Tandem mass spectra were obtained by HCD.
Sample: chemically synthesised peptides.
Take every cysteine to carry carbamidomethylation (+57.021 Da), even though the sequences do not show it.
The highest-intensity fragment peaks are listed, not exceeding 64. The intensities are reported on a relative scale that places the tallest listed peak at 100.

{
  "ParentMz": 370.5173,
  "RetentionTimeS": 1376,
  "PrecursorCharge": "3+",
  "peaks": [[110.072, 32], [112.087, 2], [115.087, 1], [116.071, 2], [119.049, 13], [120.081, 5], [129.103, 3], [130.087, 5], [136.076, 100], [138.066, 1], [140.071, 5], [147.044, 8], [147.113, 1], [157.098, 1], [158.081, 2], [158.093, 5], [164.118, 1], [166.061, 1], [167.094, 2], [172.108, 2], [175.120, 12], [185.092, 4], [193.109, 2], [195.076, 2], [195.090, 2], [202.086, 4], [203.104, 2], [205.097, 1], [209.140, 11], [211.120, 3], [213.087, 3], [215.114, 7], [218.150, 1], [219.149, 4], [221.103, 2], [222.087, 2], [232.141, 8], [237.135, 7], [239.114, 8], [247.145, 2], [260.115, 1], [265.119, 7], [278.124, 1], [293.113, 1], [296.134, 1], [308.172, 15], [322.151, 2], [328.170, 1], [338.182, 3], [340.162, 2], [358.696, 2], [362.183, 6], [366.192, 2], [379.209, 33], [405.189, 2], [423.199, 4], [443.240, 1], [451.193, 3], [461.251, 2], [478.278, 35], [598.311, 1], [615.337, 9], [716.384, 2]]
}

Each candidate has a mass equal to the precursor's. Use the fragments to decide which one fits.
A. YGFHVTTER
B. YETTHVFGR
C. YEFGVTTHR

B, sequence YETTHVFGR. Matched b and y ion counts: 1 for A, 9 for B and 2 for C.

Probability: 0.99
Fragment assignments:
110.072,imm H
112.087,imm R-NH3
120.081,imm F
136.076,imm Y
158.093,y1-NH3
175.120,y1
185.092,internal TT-H2O
203.104,internal TT
205.097,internal FG
209.140,internal HV-CO
211.120,internal TH-CO
215.114,y2-NH3
219.149,internal VF-CO
221.103,internal TH-H2O
232.141,y2
237.135,internal HV
239.114,internal TH
247.145,internal VF
265.119,a2
293.113,b2
308.172,y5++
322.151,internal TTH-H2O
338.182,internal THV
340.162,internal TTH
358.696,y6++
362.183,y3-NH3
379.209,y3
461.251,y4-NH3
478.278,y4
598.311,y5-NH3
615.337,y5
716.384,y6